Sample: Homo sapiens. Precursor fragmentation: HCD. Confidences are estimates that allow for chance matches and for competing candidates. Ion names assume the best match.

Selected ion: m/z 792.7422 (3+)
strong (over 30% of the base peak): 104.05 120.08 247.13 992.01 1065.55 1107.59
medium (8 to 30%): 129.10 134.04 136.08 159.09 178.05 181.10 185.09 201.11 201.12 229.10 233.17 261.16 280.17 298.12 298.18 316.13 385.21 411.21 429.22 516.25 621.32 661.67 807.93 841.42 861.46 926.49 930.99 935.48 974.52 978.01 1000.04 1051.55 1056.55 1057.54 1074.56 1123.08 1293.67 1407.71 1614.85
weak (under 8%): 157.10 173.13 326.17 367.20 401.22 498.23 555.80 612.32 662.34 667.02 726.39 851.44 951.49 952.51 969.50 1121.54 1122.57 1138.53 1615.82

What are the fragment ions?
104.05,imm M
120.08,imm F
134.04,y1
136.08,imm Y
157.10,PS-CO internal
159.09,imm W
173.13,SL-CO internal
185.09,PS internal
201.11,a2
201.12,SL internal
229.10,b2
233.17,LF-CO internal
247.13,y2
261.16,LF internal
280.17,PSL-H2O internal
298.12,b3-H2O
298.18,PSL internal
316.13,b3
326.17,PID internal
385.21,PSLS internal
401.22,a4
411.21,b4-H2O
429.22,b4
516.25,b5
726.39,b7
841.42,b8
930.99,y15++
935.48,b16++
969.50,b9
992.01,b17++
1056.55,b18-H2O++
1065.55,b18++
1074.56,y18++
1107.59,y9
1123.08,y19++
1293.67,y10
1407.71,y11

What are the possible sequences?
MPSLSPIDKNWPSRPYLFLD, firm

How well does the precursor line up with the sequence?
The m/z calculates to 792.7401, so the error is +2.7 ppm.

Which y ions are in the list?
y1, y2, y9, y10, y11, y15, y18 and y19.

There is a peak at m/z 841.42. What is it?
At m/z 841.42 the ion is b8, which denotes the first 8 residues (MPSLSPID), charge 1+.